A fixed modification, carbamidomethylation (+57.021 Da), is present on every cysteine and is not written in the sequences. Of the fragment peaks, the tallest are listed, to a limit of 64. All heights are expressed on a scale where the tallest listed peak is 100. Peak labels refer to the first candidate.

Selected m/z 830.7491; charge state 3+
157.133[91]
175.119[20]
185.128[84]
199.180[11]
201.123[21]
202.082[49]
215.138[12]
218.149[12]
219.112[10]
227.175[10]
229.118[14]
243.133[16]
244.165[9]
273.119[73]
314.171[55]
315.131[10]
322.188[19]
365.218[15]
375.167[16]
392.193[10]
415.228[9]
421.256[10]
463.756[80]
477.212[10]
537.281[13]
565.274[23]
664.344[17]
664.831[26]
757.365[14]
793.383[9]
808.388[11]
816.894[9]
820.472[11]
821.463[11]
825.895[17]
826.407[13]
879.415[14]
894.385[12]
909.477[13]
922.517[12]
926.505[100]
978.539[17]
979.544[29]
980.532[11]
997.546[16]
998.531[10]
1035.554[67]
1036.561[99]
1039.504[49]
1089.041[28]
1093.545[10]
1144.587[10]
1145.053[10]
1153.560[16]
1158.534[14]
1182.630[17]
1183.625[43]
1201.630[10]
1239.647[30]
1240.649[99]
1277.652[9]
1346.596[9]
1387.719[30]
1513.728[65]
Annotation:
218.149  y2
365.218  y3
808.388  y7
879.415  y8
1513.728  y14
757.365  y14(2+)
825.895  y15(2+)
1039.504  y20(2+)
1089.041  y21(2+)
1153.560  y22(2+)
185.128  b2
314.171  b3
201.123  y2-NH3
816.894  y15-H2O(2+)
1145.053  y22-NH3(2+)
157.133  a2
315.131  int(AEN)
322.188  int(AIH)
375.167  int(PGYG)
Candidate sequences:
#1 ALEVGADAIHPGYGFLAENAEFAK: 0.90
PTMs: none | Chemical formula: C114H168N28O35 | Matched intensity: 33% | From protein: Pyruvate carboxylase n-terminal domain (pycB, O67483) | Position in protein: 69-92 | Termini: one end was not made by the enzyme | Residues the ladder does not order: A1-L2, G5-I9, P11-L16, E18-E21, A23-K24

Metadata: The sample material stems from Aquifex aeolicus. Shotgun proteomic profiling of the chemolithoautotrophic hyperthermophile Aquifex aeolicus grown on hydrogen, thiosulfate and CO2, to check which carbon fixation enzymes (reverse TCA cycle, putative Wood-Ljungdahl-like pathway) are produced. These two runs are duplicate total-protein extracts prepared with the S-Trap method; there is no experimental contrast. Recorded for this sample: strain: VF5; material: cells; medium: SME mineral medium with thiosulfate under H2/CO2; time: late exponential phase; extract: total protein extract (5% SDS), S-Trap digestion. Proteolysis: trypsin. Fragmentation was carried out by HCD, with Q Exactive as the instrument.